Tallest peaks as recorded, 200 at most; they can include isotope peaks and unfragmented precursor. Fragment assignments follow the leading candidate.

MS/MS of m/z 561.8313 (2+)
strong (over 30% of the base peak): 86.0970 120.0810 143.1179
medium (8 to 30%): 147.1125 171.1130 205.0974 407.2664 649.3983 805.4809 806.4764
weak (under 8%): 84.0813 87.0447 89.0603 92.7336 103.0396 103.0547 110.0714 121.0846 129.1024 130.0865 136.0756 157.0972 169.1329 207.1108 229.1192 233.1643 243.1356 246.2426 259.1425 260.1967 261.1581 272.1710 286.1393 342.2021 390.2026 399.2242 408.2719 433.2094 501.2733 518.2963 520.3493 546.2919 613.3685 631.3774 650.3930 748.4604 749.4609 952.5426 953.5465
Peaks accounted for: y1 +K at 147.1125; y2 +I at 260.1967; y3 +F at 407.2664; y4 +L at 520.3493; y5 +E at 649.3983; y6 +V at 748.4604; y7 +G at 805.4809; y8 +F at 952.5426; b2 +GL at 171.1130; y1-18 at 129.1024; y1-17 at 130.0865; y5-18 at 631.3774; a2 at 143.1179; internal GV at 157.0972; internal FG at 205.0974; internal VE at 229.1192; internal LF-28 at 233.1643; internal EL at 243.1356; internal LF at 261.1581; internal GVE at 286.1393; internal VEL at 342.2021; internal ELF at 390.2026; internal GVEL at 399.2242; internal FGVE at 433.2094; K-17 immonium at 84.0813; L/I immonium at 86.0970; F immonium at 120.0810; F immonium M+1 at 121.0846; y3 M+1 at 408.2719; y6 M+1 at 749.4609; y8 M+1 at 953.5465
What it could be: {"GLFGVELFIK": "99%"}
Modifications: none; Elemental formula: C56H87N11O13; Calculated monoisotopic mass: 1121.6485 Da; Mass error: -0.4 ppm; Matched intensity: 87%; Observed mass: 1121.648 Da

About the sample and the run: Cleaved with trypsin. Instrument | Q Exactive.